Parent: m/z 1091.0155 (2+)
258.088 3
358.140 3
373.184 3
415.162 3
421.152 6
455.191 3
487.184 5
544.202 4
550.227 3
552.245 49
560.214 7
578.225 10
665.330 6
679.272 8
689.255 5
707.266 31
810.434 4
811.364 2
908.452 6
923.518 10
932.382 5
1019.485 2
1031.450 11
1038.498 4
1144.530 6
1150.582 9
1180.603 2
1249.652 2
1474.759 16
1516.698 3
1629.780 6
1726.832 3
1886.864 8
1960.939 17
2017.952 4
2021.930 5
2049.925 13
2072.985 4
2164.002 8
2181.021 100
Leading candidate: YGPMEEPQVIEKDLPC[Carbamidomethyl]YL (prob. 99%)
Mods: carbamidomethylation on C16 | Chemical formula: C98H149N21O31S2 | Error: -0.2 ppm | Share of listed intensity explained: 89% | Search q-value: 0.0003 | Protein: Phospholipid hydroperoxide glutathione peroxidase GPX4 (Gpx4, O70325) | Location: 180-197 | Protein's organism: Mus musculus | Measured neutral mass: 2180.016 Da
Interpreted peaks: 2181.02 [precursor]; 552.25 [y4]; 707.27 [b6]; 1960.94 [y16]; 1474.76 [y12]; 2049.93 [b17]; 1031.45 [b9]; 578.23 [b5]; 1150.58 [y9]; 679.27 [a6]; 1886.86 [b16]; 560.21 [b5-H2O]; 1629.78 [b14]; 421.15 [PC[Carbamidomethyl]Y internal]; 908.45 [y7]; 665.33 [y5]; 1144.53 [b10]; 689.26 [b6-H2O]; 2021.93 [a17]; 932.38 [b8]; 487.18 [PMEE internal]; 2017.95 [y17]; 258.09 [PC[Carbamidomethyl] internal]; 455.19 [y3]; 358.14 [PME internal]; 1726.83 [b15]; 415.16 [GPME internal]; 1516.70 [b13]; 1249.65 [y10]; 1019.49 [y8-H2O]

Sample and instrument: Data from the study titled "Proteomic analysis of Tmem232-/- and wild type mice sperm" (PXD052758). The sample material stems from Mus musculus. Conditions of this sample: material: sperm from caudal epididymis; time: 8 weeks old; multiplexed genotypes: Tmem232 knockout and wild type. Proteins were cut into peptides with trypsin. For these measurements the instrument was timsTOF Pro. Note that fragments of known charge are reported as if singly charged.